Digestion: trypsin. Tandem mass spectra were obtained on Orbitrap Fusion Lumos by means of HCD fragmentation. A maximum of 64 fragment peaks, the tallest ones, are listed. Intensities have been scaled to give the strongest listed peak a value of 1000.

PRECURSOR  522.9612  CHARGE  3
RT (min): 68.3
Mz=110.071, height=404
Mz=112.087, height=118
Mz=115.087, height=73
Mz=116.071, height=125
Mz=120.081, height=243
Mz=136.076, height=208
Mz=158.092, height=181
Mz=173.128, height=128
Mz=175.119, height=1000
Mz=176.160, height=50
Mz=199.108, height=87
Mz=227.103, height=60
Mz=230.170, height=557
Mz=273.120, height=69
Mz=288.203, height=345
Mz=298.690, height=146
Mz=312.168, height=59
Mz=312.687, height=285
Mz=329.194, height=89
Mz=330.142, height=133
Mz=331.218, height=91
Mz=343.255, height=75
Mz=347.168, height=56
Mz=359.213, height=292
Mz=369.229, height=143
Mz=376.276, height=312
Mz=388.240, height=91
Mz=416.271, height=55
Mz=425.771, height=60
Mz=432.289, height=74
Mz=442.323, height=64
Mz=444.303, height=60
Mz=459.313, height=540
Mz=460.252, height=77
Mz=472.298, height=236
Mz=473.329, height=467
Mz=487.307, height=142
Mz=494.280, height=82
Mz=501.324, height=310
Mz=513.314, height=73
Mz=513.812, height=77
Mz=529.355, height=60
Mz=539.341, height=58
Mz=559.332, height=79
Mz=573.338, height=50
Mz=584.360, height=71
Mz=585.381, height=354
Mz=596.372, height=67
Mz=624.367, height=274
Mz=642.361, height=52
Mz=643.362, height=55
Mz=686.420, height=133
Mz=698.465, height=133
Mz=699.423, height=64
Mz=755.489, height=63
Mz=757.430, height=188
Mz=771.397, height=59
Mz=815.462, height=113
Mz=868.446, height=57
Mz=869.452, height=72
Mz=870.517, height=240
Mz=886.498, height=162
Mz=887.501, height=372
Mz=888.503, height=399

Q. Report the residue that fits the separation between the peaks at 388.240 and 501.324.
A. A gap of 113.084 fits leucine or isoleucine (L/I), residue mass 113.084.

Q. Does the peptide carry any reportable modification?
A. Yes, modified as follows: a TMT 6/10/11-plex tag on the N-terminus.

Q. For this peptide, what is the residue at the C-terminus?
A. Arginine, written R.

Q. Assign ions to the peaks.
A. 112.087 (Imm-R-NH3), 158.092 (y1-NH3), 175.119 (y1), 230.170 (intact tag), 312.168 (y3-NH3), 329.194 (y3), 331.218 (b1), 388.240 (b2), 473.329 (a3), 501.324 (b3), 513.314 (y5), 642.361 (y6), 699.423 (b5), 771.397 (y7), 868.446 (y8)

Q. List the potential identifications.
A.
1) (+229.16)-TGLPTPEEALPGR	99%

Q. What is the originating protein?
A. Peptide methionine sulfoxide reductase MsrA (msrA, Q31LV2), residues 9 to 21 (not unique: other genes encoding it, 1).